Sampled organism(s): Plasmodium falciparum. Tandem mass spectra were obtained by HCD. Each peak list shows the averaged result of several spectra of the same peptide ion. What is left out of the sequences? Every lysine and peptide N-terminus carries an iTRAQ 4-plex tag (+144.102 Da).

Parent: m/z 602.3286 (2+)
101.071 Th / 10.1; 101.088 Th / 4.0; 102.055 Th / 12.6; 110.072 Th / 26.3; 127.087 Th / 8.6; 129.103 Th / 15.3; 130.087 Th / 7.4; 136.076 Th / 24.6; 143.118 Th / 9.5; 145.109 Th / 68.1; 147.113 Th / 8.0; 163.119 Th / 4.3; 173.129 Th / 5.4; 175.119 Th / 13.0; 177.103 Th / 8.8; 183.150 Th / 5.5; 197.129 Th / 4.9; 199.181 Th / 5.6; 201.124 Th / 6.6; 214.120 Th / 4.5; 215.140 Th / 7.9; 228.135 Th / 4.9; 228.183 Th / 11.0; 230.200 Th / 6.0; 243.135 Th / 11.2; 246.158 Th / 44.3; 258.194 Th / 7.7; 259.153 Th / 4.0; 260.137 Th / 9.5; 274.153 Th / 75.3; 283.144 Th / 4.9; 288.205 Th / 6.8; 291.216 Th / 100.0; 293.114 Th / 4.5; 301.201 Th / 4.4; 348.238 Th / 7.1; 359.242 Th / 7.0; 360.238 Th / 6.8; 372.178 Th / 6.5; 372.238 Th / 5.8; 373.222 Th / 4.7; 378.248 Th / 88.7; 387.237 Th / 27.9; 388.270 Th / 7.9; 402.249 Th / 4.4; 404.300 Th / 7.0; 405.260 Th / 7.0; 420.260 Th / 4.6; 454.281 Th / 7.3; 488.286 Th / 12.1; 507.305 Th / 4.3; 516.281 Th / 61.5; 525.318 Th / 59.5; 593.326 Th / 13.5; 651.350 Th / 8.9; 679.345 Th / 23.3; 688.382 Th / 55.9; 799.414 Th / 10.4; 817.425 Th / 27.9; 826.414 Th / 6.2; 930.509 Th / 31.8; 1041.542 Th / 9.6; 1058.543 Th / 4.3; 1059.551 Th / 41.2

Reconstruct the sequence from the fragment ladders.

Since the precursor at m/z 602.3286 has charge 2+, its neutral mass is 1202.643 Da.

The y ladder begins at 19.018 (water plus a proton) and is read from the C-terminus:
y1 291.216: +272.198 = K(+144.10)
y2 378.248: +87.032 = S
y3 525.318: +147.070 = F
y4 688.382: +163.064 = Y
y5 817.425: +129.043 = E
y6 930.509: +113.084 = L/I
From the final y ion to the whole peptide (MH+): 273.14 = E with the terminal +144.10

b ladder, starting at 1.007 for a proton, read from the N-terminus:
b1 274.153: +273.146 = E with the terminal +144.10
b2 387.237: +113.084 = L/I
b3 516.281: +129.044 = E
b4 679.345: +163.064 = Y
b5 826.414: +147.069 = F
Final b -> MH+ less water: 359.23 = maybe K(+144.10) + S; order not shown

We match the spectrum to ELEYFSK, calculated mass 1202.643 Da. The mass differences alone cannot distinguish L from I.

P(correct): 0.99
What each peak is: 291.216 [y1], 378.248 [y2], 274.153 [b1], 145.109 [cleaved tag], 516.281 [b3], 525.318 [y3], 688.382 [y4], 246.158 [a1], 930.509 [y6], 387.237 [b2], 817.425 [y5], 136.076 [Y immonium], 679.345 [b4], 593.326 [precursor-H2O++], 102.055 [E immonium], 488.286 [a3], 243.135 [int LE], 799.414 [y5-H2O], 651.350 [a4], 215.140 [int LE-CO], 359.242 [a2], 360.238 [y2-H2O], 826.414 [b5], 293.114 [int EY], 507.305 [y3-H2O]